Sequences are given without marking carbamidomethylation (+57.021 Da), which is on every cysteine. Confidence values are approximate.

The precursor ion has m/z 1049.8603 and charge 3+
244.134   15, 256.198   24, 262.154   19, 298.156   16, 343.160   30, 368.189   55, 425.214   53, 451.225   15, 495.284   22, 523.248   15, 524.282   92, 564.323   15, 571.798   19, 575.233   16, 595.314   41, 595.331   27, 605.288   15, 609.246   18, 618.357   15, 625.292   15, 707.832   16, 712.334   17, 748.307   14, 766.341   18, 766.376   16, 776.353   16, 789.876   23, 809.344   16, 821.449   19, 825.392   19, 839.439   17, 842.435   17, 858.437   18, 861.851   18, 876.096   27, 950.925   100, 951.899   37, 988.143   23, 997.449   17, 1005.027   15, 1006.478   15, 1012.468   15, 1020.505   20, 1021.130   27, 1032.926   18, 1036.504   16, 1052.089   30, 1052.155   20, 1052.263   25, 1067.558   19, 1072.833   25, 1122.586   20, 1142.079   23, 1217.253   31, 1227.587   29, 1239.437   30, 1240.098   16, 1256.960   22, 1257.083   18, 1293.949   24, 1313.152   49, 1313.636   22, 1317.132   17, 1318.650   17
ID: (+26.02)-AAQAGVAVGDWVLSIDGENAGSLTHIEAQNK (confidence 0.40); else something unlisted (confidence 0.60)
Fragment annotation:
244.134   15 = y2-NH3, 256.198   24 = ?, 262.154   19 = ?, 298.156   16 = ?, 343.160   30 = internal AVGD, 368.189   55 = b4, 425.214   53 = b5, 451.225   15 = internal HIEA, 495.284   22 = ?, 523.248   15 = ?, 524.282   92 = b6, 564.323   15 = ?, 571.798   19 = ?, 575.233   16 = ?, 595.314   41 = b7, 595.331   27 = ?, 605.288   15 = ?, 609.246   18 = ?, 618.357   15 = ?, 625.292   15 = ?, 707.832   16 = ?, 712.334   17 = ?, 748.307   14 = ?, 766.341   18 = ?, 766.376   16 = ?, 776.353   16 = ?, 789.876   23 = ?, 809.344   16 = ?, 821.449   19 = ?, 825.392   19 = ?, 839.439   17 = y7, 842.435   17 = ?, 858.437   18 = ?, 861.851   18 = ?, 876.096   27 = ?, 950.925   100 = ?, 951.899   37 = ?, 988.143   23 = ?, 997.449   17 = ?, 1005.027   15 = ?, 1006.478   15 = ?, 1012.468   15 = ?, 1020.505   20 = ?, 1021.130   27 = ?, 1032.926   18 = ?, 1036.504   16 = ?, 1052.089   30 = ?, 1052.155   20 = ?, 1052.263   25 = ?, 1067.558   19 = ?, 1072.833   25 = ?, 1122.586   20 = y10-H2O, 1142.079   23 = ?, 1217.253   31 = ?, 1227.587   29 = y23++, 1239.437   30 = ?, 1240.098   16 = ?, 1256.960   22 = ?, 1257.083   18 = ?, 1293.949   24 = ?, 1313.152   49 = ?, 1313.636   22 = ?, 1317.132   17 = ?, 1318.650   17 = ?

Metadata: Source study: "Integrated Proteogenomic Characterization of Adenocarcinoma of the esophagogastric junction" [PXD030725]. Sample origin: Homo sapiens. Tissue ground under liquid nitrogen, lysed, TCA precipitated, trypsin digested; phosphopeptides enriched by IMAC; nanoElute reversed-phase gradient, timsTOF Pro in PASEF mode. Sample details: material: esophagogastric junction tissue. Proteolysis: trypsin.